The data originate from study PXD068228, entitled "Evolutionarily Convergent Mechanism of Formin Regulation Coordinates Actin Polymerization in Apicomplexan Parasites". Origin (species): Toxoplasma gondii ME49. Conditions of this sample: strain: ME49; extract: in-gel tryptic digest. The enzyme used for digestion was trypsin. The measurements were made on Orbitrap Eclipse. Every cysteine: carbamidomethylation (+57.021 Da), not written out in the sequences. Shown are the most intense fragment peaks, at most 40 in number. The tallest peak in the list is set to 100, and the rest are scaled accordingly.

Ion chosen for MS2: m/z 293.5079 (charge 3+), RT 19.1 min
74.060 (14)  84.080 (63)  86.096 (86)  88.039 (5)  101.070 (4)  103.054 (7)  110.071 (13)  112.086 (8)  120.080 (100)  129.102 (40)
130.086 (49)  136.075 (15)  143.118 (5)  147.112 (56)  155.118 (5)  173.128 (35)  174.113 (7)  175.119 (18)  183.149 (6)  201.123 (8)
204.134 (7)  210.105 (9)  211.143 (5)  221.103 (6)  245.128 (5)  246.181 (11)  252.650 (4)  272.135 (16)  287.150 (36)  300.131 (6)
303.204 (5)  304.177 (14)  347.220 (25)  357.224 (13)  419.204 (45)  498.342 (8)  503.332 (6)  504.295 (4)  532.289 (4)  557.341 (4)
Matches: {"FRDLTVK": "probable"}
Elemental formula: C40H67N11O11
Calculated monoisotopic mass: 877.5022 Da
Share of listed intensity explained: 78%
Bond coverage: 5 of 6
Protein match: Uncharacterized protein (TGME49_312420, S8EY22)
Position in protein: 432-438
Protein's organism: Toxoplasma gondii
Order not fixed by the main ion series: F1-R2
Peak labels: 120.080: imm(F) | 86.096: imm(L/I) | 84.080: imm(K-NH3) | 147.112: y1 | 130.086: y1-NH3 | 419.204: b3 | 129.102: y1-H2O | 287.150: b2-NH3 | 173.128: internal TV-CO | 272.135: internal RD | 304.177: b2 | 74.060: y1++ | 246.181: y2 | 210.105: b3++ | 112.086: imm(R-NH3) | 201.123: internal TV | 88.039: imm(D) | 504.295: a4 | 532.289: b4